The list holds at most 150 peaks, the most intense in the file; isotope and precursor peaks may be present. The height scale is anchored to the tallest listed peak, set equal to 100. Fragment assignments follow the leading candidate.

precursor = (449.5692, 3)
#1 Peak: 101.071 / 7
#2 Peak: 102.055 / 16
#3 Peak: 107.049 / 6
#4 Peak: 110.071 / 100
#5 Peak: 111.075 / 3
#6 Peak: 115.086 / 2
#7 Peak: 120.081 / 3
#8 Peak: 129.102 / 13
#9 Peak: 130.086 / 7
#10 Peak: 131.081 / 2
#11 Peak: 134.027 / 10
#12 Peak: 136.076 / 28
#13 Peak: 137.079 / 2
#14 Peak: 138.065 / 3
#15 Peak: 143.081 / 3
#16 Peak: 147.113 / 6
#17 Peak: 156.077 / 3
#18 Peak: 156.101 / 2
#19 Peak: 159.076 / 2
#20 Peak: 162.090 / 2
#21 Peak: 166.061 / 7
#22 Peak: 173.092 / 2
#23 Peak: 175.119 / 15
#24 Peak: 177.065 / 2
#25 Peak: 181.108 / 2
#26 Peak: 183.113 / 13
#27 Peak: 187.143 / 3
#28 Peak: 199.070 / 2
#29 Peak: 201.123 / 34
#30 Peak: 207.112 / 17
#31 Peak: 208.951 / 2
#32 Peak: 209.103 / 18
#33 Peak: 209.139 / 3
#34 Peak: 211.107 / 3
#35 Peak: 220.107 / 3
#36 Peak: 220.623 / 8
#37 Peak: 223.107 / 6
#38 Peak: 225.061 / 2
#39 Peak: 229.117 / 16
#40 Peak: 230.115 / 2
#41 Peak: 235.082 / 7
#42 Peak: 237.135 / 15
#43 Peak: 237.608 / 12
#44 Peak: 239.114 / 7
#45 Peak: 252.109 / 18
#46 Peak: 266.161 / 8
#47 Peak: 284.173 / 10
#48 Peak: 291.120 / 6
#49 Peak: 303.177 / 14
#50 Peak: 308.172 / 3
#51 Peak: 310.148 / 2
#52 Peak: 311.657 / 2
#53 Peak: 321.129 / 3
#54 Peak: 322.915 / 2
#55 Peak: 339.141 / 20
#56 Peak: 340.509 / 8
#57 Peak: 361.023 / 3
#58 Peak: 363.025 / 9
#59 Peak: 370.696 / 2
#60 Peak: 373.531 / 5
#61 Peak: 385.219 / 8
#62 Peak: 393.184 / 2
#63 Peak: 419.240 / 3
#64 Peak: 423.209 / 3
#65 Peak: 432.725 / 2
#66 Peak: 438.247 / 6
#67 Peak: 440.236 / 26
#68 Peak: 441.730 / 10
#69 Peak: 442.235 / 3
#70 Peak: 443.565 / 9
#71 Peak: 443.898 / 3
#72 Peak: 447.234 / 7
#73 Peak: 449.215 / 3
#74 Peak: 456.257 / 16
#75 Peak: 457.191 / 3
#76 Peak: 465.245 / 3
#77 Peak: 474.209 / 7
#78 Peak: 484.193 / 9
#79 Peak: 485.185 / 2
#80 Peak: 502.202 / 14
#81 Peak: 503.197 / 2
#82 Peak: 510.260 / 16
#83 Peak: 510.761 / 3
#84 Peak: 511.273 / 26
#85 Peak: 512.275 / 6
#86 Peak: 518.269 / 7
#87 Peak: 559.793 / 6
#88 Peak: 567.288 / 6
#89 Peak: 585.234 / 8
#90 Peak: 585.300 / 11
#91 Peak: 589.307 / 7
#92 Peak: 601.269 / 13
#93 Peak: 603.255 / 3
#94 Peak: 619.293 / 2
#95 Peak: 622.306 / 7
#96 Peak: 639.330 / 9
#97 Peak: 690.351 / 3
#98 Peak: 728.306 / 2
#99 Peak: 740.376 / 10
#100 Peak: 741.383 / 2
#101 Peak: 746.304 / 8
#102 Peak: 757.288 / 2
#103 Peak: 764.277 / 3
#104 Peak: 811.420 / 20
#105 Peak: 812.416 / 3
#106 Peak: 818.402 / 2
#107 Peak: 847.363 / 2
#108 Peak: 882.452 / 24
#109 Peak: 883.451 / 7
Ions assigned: 101.071 is immonium Q; 102.055 is a1; 110.071 is immonium H; 111.075 is immonium H M+1; 115.086 is int(AA-CO); 143.081 is int(AA); 173.092 is int(AT); 175.119 is y1; 181.108 is int(HA-CO); 201.123 is a2; 209.103 is int(HA); 209.139 is int(VH-CO); 211.107 is b2-H2O; 220.623 is y3^2; 229.117 is b2; 230.115 is int(TQ); 237.135 is int(VH); 303.177 is y2; 308.172 is int(VHA); 311.657 is y5-NH3^2; 340.509 is y9^3; 370.696 is y6^2; 373.531 is y10^3; 423.209 is y3-NH3; 432.725 is y8-H2O^2; 440.236 is y3; 441.730 is y8^2; 442.235 is y8^2 M+1; 443.565 is parent-H2O^3; 443.898 is parent-H2O^3 M+1; 447.234 is b4-H2O; 465.245 is b4; 510.260 is y9^2; 510.761 is y9^2 M+1; 511.273 is y4; 512.275 is y4 M+1; 518.269 is b5-H2O; 559.793 is y10^2; 589.307 is b6-H2O; 622.306 is y5-NH3; 639.330 is y5; 690.351 is b7-H2O; 740.376 is y6; 741.383 is y6 M+1; 811.420 is y7; 812.416 is y7 M+1; 882.452 is y8; 883.451 is y8 M+1
Sequence: EVVHAATQAHQR
Reliability: 0.99
Other candidates: -
Modifications: none
Chemical formula: C56H91N21O18
Error: +0.5 ppm
Matched intensity: 57%
Bond coverage: 10 of 11
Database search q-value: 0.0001
From protein: Transcriptional regulator, RpiR family (VC_1775, Q9KR68)
Organism: Vibrio cholerae

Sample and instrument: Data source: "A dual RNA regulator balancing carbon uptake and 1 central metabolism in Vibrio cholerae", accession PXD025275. This sample is of Vibrio cholerae O1 biovar El Tor str. N16961 origin. Sample details: material: cell lysate immunoprecipitate; genotype: wild type with SPA-tagged vcdP over-expression plasmid; treatment: anti-FLAG pull-down; medium: LB; time: mid-log phase. The protease used was trypsin. For these measurements the instrument was Q Exactive Plus and fragmentation was done by HCD.